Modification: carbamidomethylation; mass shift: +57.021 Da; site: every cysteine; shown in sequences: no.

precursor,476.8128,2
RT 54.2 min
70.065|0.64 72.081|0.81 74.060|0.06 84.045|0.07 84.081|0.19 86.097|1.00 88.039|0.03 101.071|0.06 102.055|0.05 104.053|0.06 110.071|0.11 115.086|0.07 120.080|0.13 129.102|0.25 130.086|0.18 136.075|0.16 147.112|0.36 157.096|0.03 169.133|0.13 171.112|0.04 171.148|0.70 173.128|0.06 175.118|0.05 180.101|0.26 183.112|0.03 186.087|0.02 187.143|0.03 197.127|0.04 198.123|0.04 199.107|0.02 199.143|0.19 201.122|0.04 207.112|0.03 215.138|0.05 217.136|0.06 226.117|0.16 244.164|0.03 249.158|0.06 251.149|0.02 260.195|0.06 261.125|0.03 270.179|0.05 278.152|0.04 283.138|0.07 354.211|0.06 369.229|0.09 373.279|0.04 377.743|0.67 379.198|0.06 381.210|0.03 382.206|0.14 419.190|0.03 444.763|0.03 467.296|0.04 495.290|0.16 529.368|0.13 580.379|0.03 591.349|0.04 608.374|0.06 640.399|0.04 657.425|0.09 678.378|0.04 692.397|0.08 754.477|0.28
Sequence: VVPQGVLIK - 99%
PTMs: none
Formula: C45H81N11O11
Theoretical neutral mass: 951.6117 Da
Intensity explained: 77%
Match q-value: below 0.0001
Identified fragments: y1 (147.112), y2 (260.195), y3 (373.279), y5 (529.368), y6 (657.425), y7 (754.477), y7^2 (377.743), b2 (199.143), y1-H2O (129.102), y1-NH3 (130.086), y6-NH3 (640.399), y7-NH3^2 (369.229), a2 (171.148), int(GV) (157.096), int(VP-CO) (169.133), int(QG) (186.087), int(VP) (197.127), int(PQ-CO) (198.123), int(PQ) (226.117), int(GVL) (270.179), int(PQG) (283.138), int(VPQG) (382.206), int(PQGVL) (495.290), int(PQGVLI) (608.374), immonium P (70.065), immonium V (72.081), immonium Q-NH3 (84.045), immonium K-NH3 (84.081), immonium L/I (86.097), immonium Q (101.071)

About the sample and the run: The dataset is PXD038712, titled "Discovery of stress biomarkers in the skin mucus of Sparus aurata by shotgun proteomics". This one is from Sparus aurata. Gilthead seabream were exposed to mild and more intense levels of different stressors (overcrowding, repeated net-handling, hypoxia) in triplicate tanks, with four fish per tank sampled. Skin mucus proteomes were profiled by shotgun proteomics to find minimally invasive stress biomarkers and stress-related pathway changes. Recorded for this sample: material: skin mucus; treatment: hypoxia. Proteins were proteolysed with trypsin. Mass spectrometer: Q Exactive.